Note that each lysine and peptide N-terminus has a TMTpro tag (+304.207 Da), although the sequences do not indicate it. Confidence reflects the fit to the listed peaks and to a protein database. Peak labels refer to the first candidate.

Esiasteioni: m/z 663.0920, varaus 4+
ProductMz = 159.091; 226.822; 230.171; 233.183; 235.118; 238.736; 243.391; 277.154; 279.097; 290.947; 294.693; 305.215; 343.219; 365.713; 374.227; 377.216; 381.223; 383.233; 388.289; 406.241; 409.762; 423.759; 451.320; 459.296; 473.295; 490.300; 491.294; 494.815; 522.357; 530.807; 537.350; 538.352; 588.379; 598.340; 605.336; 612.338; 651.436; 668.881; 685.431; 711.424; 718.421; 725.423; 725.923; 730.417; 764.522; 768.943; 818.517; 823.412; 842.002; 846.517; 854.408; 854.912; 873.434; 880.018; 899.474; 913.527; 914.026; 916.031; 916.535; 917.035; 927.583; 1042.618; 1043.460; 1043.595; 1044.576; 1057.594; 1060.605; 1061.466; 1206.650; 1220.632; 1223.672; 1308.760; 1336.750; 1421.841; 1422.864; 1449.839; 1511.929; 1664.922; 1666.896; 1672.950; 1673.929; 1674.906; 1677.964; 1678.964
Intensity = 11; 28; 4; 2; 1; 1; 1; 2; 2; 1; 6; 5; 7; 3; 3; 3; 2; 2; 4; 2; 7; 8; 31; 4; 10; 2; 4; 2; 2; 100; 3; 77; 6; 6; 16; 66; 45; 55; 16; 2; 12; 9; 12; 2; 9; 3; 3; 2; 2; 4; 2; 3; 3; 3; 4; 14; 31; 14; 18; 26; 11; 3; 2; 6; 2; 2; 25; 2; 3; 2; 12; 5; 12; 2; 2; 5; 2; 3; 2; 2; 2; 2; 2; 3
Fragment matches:
mz,ion
451.320,y1 +K
588.379,y2 +H
294.693,y2²⁺
685.431,y3 +P
343.219,y3²⁺
1220.632,y7
873.434,y12²⁺
491.294,b1 +W
605.336,b2 +N
718.421,b3 +I
854.408,b11²⁺
159.091,W immonium
305.215,intact tag
854.912,b11²⁺ 13C
What it could be:
#1 WNIWTGETHYDAWPHK | 90%
Precursor error: -1.2 ppm | Matched intensity: 15% | Bond coverage: 9 of 15 | Neutral mass: 2648.339 Da | Stretches of unproven order: T5-H9, Y10-D11, A12-W13
Probable co-eluting peptide: RAQSVVDYLISK (3+, m/z 663.07): y2 538.352, y3 651.436, y4 764.522, b5 846.517, y5 927.583, b7 1060.605, b8 1223.672, b9 1336.750, b10 1449.839

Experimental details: Proteolysis: trypsin. The data come from Orbitrap Fusion Lumos.